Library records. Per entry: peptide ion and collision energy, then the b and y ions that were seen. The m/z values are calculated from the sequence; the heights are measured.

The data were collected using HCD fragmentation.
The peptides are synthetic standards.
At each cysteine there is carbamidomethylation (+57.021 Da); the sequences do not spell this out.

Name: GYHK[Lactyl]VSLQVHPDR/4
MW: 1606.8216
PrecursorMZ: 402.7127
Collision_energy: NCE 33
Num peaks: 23
175.119 603 y1
194.103 68 y3^2
262.632 125 y4^2
279.637 37 b4^2
290.146 82 y2
312.167 27 y5^2
358.151 294 b3
372.687 24 b6^2
376.196 41 y6^2
387.199 999 y3
429.229 37 b7^2
432.738 71 y7^2
463.253 57 y11^3
476.254 80 y8^2
524.258 575 y4
525.788 17 y9^2
558.267 160 b4
623.326 426 y5
657.336 39 b5
744.367 32 b6
751.385 210 y6
864.469 34 y7
951.501 32 y8

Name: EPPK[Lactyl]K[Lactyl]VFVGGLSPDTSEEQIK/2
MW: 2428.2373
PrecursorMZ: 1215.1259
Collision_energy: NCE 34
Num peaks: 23
147.113 93 y1
227.103 89 b2
260.197 90 y2
324.155 45 b3
388.255 93 y3
517.298 183 y4
646.341 124 y5
724.388 132 b5
733.373 166 y6
823.456 162 b6
834.420 381 y7
949.447 62 y8
970.524 123 b7
1046.500 791 y9
1069.593 160 b8
1133.532 516 y10
1246.616 75 y11
1303.638 202 y12
1360.659 999 y13
1459.728 320 y14
1606.796 411 y15
1705.864 212 y16
1905.980 58 y17

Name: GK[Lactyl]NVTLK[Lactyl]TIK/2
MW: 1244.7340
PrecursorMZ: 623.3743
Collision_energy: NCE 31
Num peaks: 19
147.113 295 y1
258.145 954 b2
260.197 102 y2
343.198 1 b6^2
361.245 281 y3
372.188 509 b3
437.784 6 y7^2
443.256 82 b7^2
471.256 140 b4
561.361 315 y4
572.304 36 b5
594.864 1 y9^2
674.445 270 y5
685.388 16 b6
775.492 844 y6
874.561 353 y7
885.504 25 b7
986.552 3 b8
988.604 999 y8

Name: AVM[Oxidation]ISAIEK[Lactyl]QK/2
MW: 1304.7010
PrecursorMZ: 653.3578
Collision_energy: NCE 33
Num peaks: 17
147.113 992 y1
171.113 248 b2
275.171 75 y2
318.148 682 b3
359.211 40 y5^2
438.245 60 y7^2
475.287 230 y3
518.264 40 b5
568.305 36 y9^2
604.330 253 y4
702.385 759 b7
717.414 244 y5
831.428 49 b8
875.483 999 y7
988.567 483 y8
1135.603 112 y9
1159.603 237 b10

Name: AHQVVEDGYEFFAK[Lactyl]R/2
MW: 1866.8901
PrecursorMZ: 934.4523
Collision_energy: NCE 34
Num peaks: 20
175.119 128 y1
209.103 999 b2
337.162 856 b3
375.235 30 y2
436.230 266 b4
446.272 60 y3
535.299 91 b5
593.341 60 y4
664.341 34 b6
740.409 137 y5
779.368 28 b7
869.452 63 y6
898.934 21 y14^2
1032.515 40 y7
1089.536 600 y8
1204.563 302 y9
1333.606 445 y10
1432.674 590 y11
1531.743 433 y12
1659.801 279 y13

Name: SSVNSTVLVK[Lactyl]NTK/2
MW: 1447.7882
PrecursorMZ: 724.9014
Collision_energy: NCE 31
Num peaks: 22
147.113 210 y1
175.071 321 b2
248.160 130 y2
274.140 129 b3
362.203 534 y3
388.183 195 b4
475.215 140 b5
487.798 19 y8^2
544.303 25 b10^2
562.320 999 y4
576.262 72 b6
661.388 737 y5
675.331 31 b7
681.385 18 y12^2
774.472 903 y6
873.540 602 y7
887.483 2 b9
974.588 433 y8
1061.620 665 y9
1087.599 3 b10
1175.663 515 y10
1274.731 24 y11

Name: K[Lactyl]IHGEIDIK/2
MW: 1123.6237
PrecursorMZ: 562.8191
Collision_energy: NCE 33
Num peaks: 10
147.113 562 y1
260.197 999 y2
314.207 124 b2
375.224 346 y3
406.219 78 y7^2
637.330 89 b5
750.414 31 b6
811.431 922 y7
865.441 529 b7
978.525 59 b8

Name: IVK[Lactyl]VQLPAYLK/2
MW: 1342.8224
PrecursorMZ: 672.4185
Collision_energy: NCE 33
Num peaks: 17
147.113 142 y1
213.160 190 b2
260.197 102 y2
413.276 661 b3
423.260 127 y3
494.297 42 y4
512.344 49 b4
566.342 58 y9^2
591.350 999 y5
615.876 19 y10^2
640.403 47 b5
704.434 355 y6
753.487 28 b6
832.493 510 y7
931.561 800 y8
1131.677 496 y9
1230.746 39 y10

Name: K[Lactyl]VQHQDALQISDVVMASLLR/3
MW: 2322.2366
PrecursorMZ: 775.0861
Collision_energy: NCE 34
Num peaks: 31
175.119 439 y1
288.203 109 y2
300.192 97 b2
401.287 67 y3
404.701 292 b6^2
428.250 65 b3
440.220 366 b7^2
488.319 261 y4
496.762 202 b8^2
559.356 422 y5
560.791 374 b9^2
565.309 56 b4
617.333 182 b10^2
660.849 29 b11^2
690.397 746 y6
693.368 26 b5
718.362 49 b12^2
789.465 876 y7
808.395 209 b6
879.432 975 b7
888.534 388 y8
992.516 777 b8
1003.560 404 y9
1018.528 116 b18^2
1090.593 999 y10
1120.575 600 b9
1203.677 305 y11
1233.659 84 b10
1320.691 31 b11
1331.735 53 y12
1435.718 43 b12